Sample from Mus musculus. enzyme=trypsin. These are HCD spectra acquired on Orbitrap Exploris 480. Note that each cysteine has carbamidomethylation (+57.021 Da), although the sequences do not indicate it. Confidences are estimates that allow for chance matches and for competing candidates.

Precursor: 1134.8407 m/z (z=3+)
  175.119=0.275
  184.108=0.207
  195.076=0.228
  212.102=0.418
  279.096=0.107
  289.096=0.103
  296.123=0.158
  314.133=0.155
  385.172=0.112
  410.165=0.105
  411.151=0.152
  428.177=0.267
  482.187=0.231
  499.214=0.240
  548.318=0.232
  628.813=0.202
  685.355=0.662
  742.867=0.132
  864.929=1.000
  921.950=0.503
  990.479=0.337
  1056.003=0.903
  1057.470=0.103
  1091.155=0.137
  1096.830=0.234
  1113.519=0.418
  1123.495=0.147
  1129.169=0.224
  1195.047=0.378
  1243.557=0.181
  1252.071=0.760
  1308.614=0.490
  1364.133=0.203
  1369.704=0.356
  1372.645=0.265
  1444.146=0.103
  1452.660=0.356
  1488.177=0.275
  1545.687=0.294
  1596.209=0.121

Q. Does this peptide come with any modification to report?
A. No modification to report.

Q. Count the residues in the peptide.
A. Residue count: 28.

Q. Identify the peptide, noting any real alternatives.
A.
1. NPTDACQLNYDMHNPFDICAASYRPIYR (prob. 0.99)

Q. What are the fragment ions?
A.
y1: 175.119
y4: 548.318
y10^2+: 628.813
y11: 1369.704
y11^2+: 685.355
y12^2+: 742.867
y14^2+: 864.929
y15^2+: 921.950
y16^2+: 990.479
y17^2+: 1056.003
y18^2+: 1113.519
y19^2+: 1195.047
y20^2+: 1252.071
y21^2+: 1308.614
y22^2+: 1372.645
y23^2+: 1452.660
y24^2+: 1488.177
y25^2+: 1545.687
y26^2+: 1596.209
y27^3+: 1096.830
b2: 212.102
b4: 428.177
b5: 499.214
y20-NH3^2+: 1243.557
y22-NH3^2+: 1364.133
y23-NH3^2+: 1444.146
b2-NH3: 195.076
b3-NH3: 296.123
b4-H2O: 410.165
b4-NH3: 411.151
b5-NH3: 482.187
a2: 184.108
p-NH3^3+: 1129.169
int. YD: 279.096
int. CQ: 289.096
int. PTD: 314.133
int. PTDA: 385.172